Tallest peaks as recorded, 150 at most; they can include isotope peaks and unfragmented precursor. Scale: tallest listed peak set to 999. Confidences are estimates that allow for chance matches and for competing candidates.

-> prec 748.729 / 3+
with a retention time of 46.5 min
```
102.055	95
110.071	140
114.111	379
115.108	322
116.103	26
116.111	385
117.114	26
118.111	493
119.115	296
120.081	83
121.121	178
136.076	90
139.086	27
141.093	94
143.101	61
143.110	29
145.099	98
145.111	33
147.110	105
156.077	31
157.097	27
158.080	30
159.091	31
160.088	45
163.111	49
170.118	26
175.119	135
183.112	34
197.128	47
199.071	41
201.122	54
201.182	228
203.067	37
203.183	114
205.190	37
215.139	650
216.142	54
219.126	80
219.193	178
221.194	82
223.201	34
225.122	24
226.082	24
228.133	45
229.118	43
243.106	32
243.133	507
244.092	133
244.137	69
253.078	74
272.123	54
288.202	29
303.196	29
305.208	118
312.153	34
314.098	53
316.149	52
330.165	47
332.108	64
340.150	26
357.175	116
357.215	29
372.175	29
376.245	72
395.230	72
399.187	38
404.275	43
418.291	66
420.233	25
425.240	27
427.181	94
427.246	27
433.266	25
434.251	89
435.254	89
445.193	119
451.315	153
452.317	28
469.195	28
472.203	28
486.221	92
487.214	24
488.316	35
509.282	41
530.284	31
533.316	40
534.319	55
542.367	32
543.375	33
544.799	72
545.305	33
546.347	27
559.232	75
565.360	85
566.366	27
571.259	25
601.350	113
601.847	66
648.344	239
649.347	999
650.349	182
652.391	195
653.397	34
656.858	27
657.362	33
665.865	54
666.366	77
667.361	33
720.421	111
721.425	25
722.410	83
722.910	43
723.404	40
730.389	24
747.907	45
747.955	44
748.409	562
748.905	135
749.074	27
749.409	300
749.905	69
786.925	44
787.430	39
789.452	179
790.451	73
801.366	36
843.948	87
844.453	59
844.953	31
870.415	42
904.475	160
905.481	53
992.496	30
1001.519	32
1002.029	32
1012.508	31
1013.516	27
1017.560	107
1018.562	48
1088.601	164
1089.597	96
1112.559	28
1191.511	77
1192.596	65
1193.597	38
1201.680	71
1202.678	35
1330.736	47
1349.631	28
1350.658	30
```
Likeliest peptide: LESDINELEIALDHSNK(+304.21), very strong
Backbone bonds with an ion: 15 of 16; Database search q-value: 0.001; Order not fixed by the main ion series: L1-E2
Peaks accounted for:
102.055  Imm-E
110.071  Imm-H
114.111  reporter ion
115.108  reporter ion
116.103  reporter ion
116.111  reporter ion
117.114  reporter ion
118.111  reporter ion
119.115  reporter ion
121.121  reporter ion
215.139  a2
216.142  a2 iso1
225.122  b2-H2O
243.133  b2
244.137  b2 iso1
312.153  b3-H2O
314.098  ESD-H2O internal
316.149  SDI internal
330.165  b3
332.108  ESD internal
357.175  INE internal
372.175  ELE internal
395.230  y4²⁺
427.181  b4-H2O
445.193  b4
451.315  y1
452.317  y1 iso1
472.203  DINE internal
486.221  NELE internal
509.282  y6²⁺
544.799  y7²⁺
545.305  y7²⁺ iso1
565.360  y2
566.366  y2 iso1
601.350  y8²⁺
601.847  y8²⁺ iso1
652.391  y3
653.397  y3 iso1
656.858  y9-H2O²⁺
657.362  y9-NH3²⁺
665.865  y9²⁺
666.366  y9²⁺ iso1
722.410  y10²⁺
722.910  y10²⁺ iso1
786.925  y11²⁺
787.430  y11²⁺ iso1
789.452  y4
790.451  y4 iso1
801.366  b7
843.948  y12²⁺
844.453  y12²⁺ iso1
844.953  y12²⁺ iso2
904.475  y5
905.481  y5 iso1
1001.519  y15²⁺
1002.029  y15²⁺ iso1
1017.560  y6
1018.562  y6 iso1
1088.601  y7
1089.597  y7 iso1
1201.680  y8
1202.678  y8 iso1
1330.736  y9

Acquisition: Sample species: Penaeus vannamei. Sample conditions: material: hepatopancreas; treatment: white spot syndrome virus infection; time: 12 h post infection. enzyme=trypsin. Spectra from Q Exactive HF.